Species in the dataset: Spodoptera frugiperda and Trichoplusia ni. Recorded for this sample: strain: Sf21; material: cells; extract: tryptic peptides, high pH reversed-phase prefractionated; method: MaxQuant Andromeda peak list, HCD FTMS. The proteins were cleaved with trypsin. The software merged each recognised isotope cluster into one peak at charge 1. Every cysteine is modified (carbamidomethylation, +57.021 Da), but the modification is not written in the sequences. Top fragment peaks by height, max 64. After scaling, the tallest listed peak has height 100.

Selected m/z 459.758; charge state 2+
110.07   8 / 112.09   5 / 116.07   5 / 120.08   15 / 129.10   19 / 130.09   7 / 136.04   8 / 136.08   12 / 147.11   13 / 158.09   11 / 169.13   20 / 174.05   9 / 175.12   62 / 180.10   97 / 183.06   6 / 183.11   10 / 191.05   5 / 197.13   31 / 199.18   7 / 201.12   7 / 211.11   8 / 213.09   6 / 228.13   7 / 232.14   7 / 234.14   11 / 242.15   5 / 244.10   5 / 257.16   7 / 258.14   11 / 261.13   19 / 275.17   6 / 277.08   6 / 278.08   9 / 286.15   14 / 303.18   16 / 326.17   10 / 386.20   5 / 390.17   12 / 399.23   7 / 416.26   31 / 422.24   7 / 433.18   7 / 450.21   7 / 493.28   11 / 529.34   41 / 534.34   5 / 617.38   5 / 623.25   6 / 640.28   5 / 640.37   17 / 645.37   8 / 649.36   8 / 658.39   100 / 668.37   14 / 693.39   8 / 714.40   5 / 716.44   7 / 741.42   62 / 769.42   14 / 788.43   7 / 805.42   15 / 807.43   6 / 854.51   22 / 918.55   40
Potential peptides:
* LM[+15.9949]ELLQR | tentative, 50%
* LM[+15.9949]EIIQR | tentative, 50%
Leucine and isoleucine cannot be told apart here.
Fragment matches (top candidate): 112.09 imm R-NH3, 158.09 y1-NH3, 175.12 y1, 197.13 b2-CH4SO, 261.13 b2, 286.15 y2-NH3, 303.18 y2, 326.17 b3-CH4SO, 390.17 b3, 399.23 y3-NH3, 416.26 y3, 529.34 y4, 640.37 y5-H2O, 658.39 y5, 741.42 y6-CH4SO, 805.42 y6